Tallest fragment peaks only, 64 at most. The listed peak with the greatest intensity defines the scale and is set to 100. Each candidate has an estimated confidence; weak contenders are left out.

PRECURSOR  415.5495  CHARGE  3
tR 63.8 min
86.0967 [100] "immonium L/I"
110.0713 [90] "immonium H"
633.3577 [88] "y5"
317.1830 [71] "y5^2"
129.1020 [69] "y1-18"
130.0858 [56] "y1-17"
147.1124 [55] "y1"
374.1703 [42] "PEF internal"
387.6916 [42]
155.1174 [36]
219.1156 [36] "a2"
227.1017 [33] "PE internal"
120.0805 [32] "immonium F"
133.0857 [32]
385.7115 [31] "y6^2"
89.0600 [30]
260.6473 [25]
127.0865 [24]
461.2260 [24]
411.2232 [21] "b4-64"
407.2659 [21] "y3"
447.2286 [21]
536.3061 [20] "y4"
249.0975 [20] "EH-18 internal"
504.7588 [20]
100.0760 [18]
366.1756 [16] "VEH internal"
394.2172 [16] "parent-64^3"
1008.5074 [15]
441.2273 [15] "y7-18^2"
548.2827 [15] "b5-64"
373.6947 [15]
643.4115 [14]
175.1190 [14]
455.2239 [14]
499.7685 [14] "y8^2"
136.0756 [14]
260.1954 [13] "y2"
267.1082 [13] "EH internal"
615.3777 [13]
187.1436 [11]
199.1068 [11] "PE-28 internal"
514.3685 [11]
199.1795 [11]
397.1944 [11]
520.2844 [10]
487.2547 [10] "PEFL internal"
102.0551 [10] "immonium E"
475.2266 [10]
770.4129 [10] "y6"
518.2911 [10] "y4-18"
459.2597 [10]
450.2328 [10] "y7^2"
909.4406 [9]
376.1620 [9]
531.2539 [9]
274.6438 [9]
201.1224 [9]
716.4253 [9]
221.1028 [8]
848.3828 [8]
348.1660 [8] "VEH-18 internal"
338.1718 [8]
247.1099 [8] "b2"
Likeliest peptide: M(ox)VVEHPEFLK
Chance of being right: 0.99
Error: -0.3 ppm
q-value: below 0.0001
Measured neutral mass: 1243.627 Da
Order taken from the database: M1-V2

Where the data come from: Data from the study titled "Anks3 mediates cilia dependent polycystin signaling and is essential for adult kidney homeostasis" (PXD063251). Species sampled: Mus musculus. Digestion protease: trypsin. Data were collected on Q Exactive Plus.